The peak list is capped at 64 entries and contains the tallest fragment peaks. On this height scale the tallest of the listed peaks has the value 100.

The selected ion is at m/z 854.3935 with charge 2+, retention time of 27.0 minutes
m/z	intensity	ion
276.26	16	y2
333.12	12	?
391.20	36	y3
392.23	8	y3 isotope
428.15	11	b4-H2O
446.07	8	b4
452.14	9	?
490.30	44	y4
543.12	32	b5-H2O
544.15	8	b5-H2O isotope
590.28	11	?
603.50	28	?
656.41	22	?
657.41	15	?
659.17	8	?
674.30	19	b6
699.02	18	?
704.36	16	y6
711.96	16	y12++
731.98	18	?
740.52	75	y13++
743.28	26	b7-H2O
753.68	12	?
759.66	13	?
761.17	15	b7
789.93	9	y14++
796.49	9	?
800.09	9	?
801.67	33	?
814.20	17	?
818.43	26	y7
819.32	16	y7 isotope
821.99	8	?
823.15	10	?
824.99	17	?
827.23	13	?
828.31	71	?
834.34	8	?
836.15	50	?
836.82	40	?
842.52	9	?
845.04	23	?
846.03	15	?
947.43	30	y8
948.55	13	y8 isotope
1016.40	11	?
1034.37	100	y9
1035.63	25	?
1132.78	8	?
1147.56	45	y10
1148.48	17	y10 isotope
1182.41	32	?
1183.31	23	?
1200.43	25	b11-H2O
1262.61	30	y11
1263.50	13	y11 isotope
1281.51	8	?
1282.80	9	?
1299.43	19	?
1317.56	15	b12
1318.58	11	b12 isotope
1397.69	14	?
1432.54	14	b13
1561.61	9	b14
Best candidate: EVGC[Carbamidomethyl]DLSENTIVDEK (confident, 99%)
PTMs: carbamidomethylation on C4 | Elemental formula: C69H114N18O30S | Monoisotopic mass: 1706.7669 Da | Share of listed intensity explained: 52% | Bonds covered: 13 of 14 | Order not shown by the fragments: T10-I11

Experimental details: The biological source of the sample is Eubacterium limosum. Experimental condition: strain: ATCC 8486; genome: CP019962.1; material: cells; treatment: gamma-butyrobetaine as growth substrate; dose: 50 mM; medium: defined anaerobic low salt medium. For digestion, trypsin was used. Which instrument? Orbitrap Fusion. Fragment masses are of low resolution, good to about 0.5 m/z.